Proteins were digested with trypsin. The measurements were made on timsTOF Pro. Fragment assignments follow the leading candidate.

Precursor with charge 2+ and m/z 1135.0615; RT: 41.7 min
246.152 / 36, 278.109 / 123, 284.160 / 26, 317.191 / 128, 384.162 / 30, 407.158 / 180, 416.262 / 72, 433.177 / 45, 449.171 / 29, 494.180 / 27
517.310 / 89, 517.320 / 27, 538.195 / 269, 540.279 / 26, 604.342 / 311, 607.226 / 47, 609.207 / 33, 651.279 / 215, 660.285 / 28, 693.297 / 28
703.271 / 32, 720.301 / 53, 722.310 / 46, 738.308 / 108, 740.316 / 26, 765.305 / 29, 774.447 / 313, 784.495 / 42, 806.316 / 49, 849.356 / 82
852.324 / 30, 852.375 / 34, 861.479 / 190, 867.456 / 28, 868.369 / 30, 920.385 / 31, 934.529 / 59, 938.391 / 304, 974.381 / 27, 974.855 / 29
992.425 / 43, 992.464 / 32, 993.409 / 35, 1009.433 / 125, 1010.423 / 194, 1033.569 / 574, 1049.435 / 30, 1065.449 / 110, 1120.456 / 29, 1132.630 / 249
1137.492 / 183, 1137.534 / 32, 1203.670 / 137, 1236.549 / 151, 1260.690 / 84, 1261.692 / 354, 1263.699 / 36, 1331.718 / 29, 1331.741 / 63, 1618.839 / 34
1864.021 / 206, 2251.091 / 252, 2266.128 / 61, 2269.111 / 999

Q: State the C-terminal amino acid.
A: R, arginine.

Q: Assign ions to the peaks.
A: 246.152 [y2] | 317.191 [y3] | 416.262 [y4] | 517.310 [y5] | 604.342 [y6] | 774.447 [y8] | 861.479 [y9] | 1033.569 [y11] | 1132.630 [y12] | 1203.670 [y13] | 1260.690 [y14] | 1331.718 [y15] | 1618.839 [y18] | 278.109 [b2] | 407.158 [b3] | 538.195 [b4] | 651.279 [b5] | 738.308 [b6] | 938.391 [b8] | 1009.433 [b9] | 1137.492 [b11] | 1236.549 [b12] | 720.301 [b6-H2O] | 849.356 [b7-H2O] | 920.385 [b8-H2O] | 1049.435 [b10-NH3] | 1120.456 [b11-NH3] | 2269.111 [precursor]

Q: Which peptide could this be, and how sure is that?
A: NYEMLSEAAGAVTASGISTVAAR
P(correct): 0.99
Other possibilities: none close

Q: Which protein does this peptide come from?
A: Polar localization protein TipN (tipN, A0A0H3C899), residues 651 to 673.

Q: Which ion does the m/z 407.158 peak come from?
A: The annotation at m/z 407.158 is b3, which stands for the first 3 residues (NYE), charge 1+.

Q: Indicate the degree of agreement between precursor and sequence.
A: Calculated m/z: 1135.0601; error: +1.2 ppm.